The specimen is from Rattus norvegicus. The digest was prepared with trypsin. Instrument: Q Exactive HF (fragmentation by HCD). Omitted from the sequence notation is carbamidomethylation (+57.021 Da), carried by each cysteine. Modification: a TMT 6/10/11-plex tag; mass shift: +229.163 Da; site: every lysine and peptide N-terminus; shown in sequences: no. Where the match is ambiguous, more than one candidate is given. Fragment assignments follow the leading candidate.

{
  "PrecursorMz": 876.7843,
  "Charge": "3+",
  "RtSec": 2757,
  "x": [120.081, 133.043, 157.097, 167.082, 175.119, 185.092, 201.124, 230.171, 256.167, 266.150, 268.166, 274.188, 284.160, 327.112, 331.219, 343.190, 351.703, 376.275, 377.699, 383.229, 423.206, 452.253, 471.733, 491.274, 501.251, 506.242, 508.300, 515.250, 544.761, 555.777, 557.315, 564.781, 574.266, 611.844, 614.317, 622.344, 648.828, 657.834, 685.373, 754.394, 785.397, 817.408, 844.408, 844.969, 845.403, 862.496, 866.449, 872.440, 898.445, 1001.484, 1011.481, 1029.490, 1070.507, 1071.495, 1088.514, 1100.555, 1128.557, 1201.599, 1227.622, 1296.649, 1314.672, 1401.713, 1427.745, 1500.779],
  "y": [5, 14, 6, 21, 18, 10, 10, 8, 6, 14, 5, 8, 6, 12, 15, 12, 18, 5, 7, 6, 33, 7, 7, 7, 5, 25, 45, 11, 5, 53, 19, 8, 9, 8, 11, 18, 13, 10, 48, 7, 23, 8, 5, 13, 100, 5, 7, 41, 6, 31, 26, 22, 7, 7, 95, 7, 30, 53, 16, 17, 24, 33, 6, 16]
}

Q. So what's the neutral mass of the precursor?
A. The neutral mass is 2627.331 Da, from (m/z − 1.00728) × 3.

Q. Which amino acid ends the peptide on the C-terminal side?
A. Arginine, written R.

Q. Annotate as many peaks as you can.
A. 133.043 -> immonium C(cam), 157.097 -> PS-CO internal, 167.082 -> PS-H2O internal, 175.119 -> y1, 185.092 -> PS internal, 201.124 -> SL internal, 230.171 -> whole tag, 266.150 -> PSV-H2O internal, 274.188 -> y2, 284.160 -> PSV internal, 331.219 -> b1, 383.229 -> PSVV internal, 491.274 -> y4-NH3, 508.300 -> y4, 544.761 -> y9++, 557.315 -> b3, 622.344 -> y5, 685.373 -> b4, 817.408 -> a5, 845.403 -> b5, 872.440 -> y7, 1001.484 -> y8, 1011.481 -> b7-H2O, 1029.490 -> b7, 1070.507 -> y9-H2O, 1071.495 -> y9-NH3, 1088.514 -> y9, 1128.557 -> b8, 1201.599 -> y10, 1227.622 -> b9, 1296.649 -> b10-H2O, 1314.672 -> precursor++, 1401.713 -> y12, 1427.745 -> b11, 1500.779 -> y13

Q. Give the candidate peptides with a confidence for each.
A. TPEQCPSVVSLLSESYNPHVR - 0.99

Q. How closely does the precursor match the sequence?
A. Theoretical m/z 876.7812; mass error +3.6 ppm.

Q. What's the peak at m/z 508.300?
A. The annotation at m/z 508.300 is y4, which stands for the last 4 residues (PHVR), charge 1+.

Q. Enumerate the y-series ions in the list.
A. y1, y2, y4, y5, y7, y8, y9, y10, y12 and y13.